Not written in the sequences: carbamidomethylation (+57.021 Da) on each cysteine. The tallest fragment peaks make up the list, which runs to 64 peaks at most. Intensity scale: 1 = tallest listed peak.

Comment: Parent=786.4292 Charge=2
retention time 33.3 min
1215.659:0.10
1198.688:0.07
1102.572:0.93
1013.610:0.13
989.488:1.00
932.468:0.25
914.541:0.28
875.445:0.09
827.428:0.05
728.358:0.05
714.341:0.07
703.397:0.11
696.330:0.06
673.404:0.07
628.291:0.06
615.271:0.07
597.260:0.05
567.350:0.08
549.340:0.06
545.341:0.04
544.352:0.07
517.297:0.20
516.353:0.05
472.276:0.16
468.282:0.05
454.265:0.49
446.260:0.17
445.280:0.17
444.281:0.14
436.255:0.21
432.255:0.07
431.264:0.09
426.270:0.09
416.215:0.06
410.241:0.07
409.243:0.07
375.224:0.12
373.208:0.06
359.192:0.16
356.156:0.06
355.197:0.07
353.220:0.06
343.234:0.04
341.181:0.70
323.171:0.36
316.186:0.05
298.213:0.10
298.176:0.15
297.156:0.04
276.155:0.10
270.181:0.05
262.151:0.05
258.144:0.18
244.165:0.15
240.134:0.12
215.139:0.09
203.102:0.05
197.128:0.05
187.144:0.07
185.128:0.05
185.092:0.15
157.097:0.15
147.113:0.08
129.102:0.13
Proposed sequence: GGGTTGQVGAIQLGISR, 90%
Modified residues: none | Formula: C65H114N22O23 | Calculated monoisotopic mass: 1570.8427 Da | Intensity explained: 8% | Backbone bonds with an ion: 7 of 16 | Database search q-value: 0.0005 | Measured neutral mass: 1570.844 Da
Assignments: 262.151: y2 | 356.156: b5-H2O | 432.255: y4 | 545.341: y5 | 673.404: y6 | 914.541: y9 | 1013.610: y10 | 1198.688: y12
Likely co-fragmented peptide: GVTTIIGGGDSVAAVEK/2 at m/z 787.43, with 147.113: y1 | 157.097: b2 | 258.144: b3 | 276.155: y2 | 359.192: b4 | 375.224: y3 | 446.260: y4 | 472.276: b5 | 517.297: y5 | 703.397: y7 | 875.445: y9 | 932.468: y10 | 989.488: y11 | 1102.572: y12 | 1215.659: y13

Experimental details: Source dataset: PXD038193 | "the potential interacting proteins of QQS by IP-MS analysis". The sample was sourced from Arabidopsis thaliana. The sample: material: anthers; time: flower stage 12-15; genotype: wild type; extract: anti-FLAG immunoprecipitation. The peptides result from digestion with trypsin. Tandem mass spectra were obtained on LTQ by means of HCD fragmentation.